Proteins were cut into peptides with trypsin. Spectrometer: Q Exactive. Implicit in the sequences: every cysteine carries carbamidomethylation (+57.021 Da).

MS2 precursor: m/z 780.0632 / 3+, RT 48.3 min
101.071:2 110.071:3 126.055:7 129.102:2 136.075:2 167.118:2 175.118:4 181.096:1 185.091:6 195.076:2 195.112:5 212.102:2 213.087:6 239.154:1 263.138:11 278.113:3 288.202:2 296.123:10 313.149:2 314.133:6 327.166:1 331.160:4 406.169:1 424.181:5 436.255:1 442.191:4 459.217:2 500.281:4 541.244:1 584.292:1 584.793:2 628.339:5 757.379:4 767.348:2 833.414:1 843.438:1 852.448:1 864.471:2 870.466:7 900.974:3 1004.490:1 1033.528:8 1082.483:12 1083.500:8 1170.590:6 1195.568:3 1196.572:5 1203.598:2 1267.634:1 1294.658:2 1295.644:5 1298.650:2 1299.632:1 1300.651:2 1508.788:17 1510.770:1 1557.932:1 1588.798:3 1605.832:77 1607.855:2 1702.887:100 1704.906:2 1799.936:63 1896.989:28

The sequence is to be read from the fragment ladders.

Converting the precursor at m/z 780.0632 (3+) to neutral mass gives 2337.168 Da.

Start at 19.018 (water plus a proton) and follow the y series from the C-terminus:
y1 175.118: +156.100 = R
y(n) 500.281: +325.163 = an open gap
y(n) 628.339: +128.058 = Q
y(n) 757.379: +129.040 = E
y(n) 870.466: +113.087 = L/I
y(n) 1033.528: +163.062 = Y
y(n) 1170.590: +137.062 = H
y(n) 1298.650: +128.060 = Q
y(n) 1508.788: +210.138 = a gap that fits L/I + P (order open)
y(n) 1605.832: +97.044 = P
y(n) 1702.887: +97.055 = P
y(n) 1799.936: +97.049 = P
y(n) 1896.989: +97.053 = P
From the last y ion up to MH+: 441.19 = an open gap

b-ion ladder, read starting at the N-terminus, from a single proton (1.007):
b2 213.087: +212.080 = a gap that fits D + P (order open)
b3 314.133: +101.046 = T
b4 442.191: +128.058 = Q

So far the sequence reads {212.080}TQPPPP{210.138}QHYLEQ{325.163}R, with masses in place of the unread parts. L is written for L/I.

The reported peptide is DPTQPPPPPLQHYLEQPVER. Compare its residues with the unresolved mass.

212.080: DP, 212.080 by calculation
210.138: PL, 210.137 by calculation
325.163: PVE, 325.164 by calculation
The whole peptide comes to 2337.175 Da, against 2337.168 measured.

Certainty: 0.99
What each peak is:
101.071  immonium Q
110.071  immonium H
136.075  immonium Y
167.118  int PP-CO
175.118  y1+
185.091  a2+
195.076  b2-H2O+
195.112  int PP
213.087  b2+
296.123  b3-H2O+
314.133  b3+
327.166  int PTQ
424.181  b4-H2O+
436.255  int PPLQ
442.191  b4+
500.281  y4+
628.339  y5+
757.379  y6+
843.438  y14-NH3++
852.448  y7-H2O+
870.466  y7+
1033.528  y8+
1170.590  y9+
1298.650  y10+
1508.788  y12+
1588.798  y13-NH3+
1605.832  y13+
1702.887  y14+
1799.936  y15+
1896.989  y16+